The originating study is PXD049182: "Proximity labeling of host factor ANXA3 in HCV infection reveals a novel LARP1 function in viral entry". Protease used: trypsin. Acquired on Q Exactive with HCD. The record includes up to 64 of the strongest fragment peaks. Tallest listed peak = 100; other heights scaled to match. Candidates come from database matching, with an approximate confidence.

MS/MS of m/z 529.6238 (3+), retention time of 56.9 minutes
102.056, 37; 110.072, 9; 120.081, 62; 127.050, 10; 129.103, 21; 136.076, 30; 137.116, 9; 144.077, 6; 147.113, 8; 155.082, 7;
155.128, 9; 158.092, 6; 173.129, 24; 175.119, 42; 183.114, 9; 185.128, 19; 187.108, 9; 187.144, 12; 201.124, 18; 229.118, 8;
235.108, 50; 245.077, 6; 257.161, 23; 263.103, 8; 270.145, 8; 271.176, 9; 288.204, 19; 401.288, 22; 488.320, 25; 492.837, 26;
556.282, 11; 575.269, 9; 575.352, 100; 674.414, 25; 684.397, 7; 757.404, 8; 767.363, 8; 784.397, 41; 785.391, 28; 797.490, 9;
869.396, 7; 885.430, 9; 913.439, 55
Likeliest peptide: (+57.02)-NLRDIDEVSSLLR - 0.55 or NLRD(+57.02)IDEVSSLLR - 0.15 or another sequence or form - 0.30
Localization is not certain.
Observed mass: 1585.850 Da
Explained peaks for the leading candidate: E immonium (102.056), a1 (144.077), y1-NH3 (158.092), SL-CO internal (173.129), y1 (175.119), SL-H2O internal (183.114), VS internal (187.108), SL internal (201.124), DI internal (229.118), DE internal (245.077), a2 (257.161), y2-NH3 (271.176), y2 (288.204), y3 (401.288), y4 (488.320), b4 (556.282), y5 (575.352), y6 (674.414), b6-NH3 (767.363), b6 (784.397), b7 (913.439)